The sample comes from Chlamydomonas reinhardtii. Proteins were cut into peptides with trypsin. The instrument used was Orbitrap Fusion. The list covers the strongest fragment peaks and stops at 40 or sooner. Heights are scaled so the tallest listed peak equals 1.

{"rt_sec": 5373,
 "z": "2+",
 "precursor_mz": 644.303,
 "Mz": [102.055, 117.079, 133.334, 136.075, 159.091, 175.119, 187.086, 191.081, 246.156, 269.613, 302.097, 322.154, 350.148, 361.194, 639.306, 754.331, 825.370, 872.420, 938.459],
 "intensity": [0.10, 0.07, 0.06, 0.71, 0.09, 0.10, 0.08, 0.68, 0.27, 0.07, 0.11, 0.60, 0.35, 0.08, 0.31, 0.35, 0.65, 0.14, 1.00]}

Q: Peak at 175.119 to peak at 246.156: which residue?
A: Gap 71.037: alanine (A), residue mass 71.037.

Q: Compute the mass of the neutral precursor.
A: Result 1286.591 Da; calc: (m/z − 1.00728) × 2.

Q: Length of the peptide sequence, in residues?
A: Residues: 10.

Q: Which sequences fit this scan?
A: YWLADTYEAR
Confidence in the match: high
Close rivals: none in contention

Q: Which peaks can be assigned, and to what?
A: 102.055: immonium E | 136.075: immonium Y | 159.091: immonium W | 175.119: y1 | 246.156: y2 | 322.154: a2 | 350.148: b2 | 639.306: y5 | 754.331: y6 | 825.370: y7 | 938.459: y8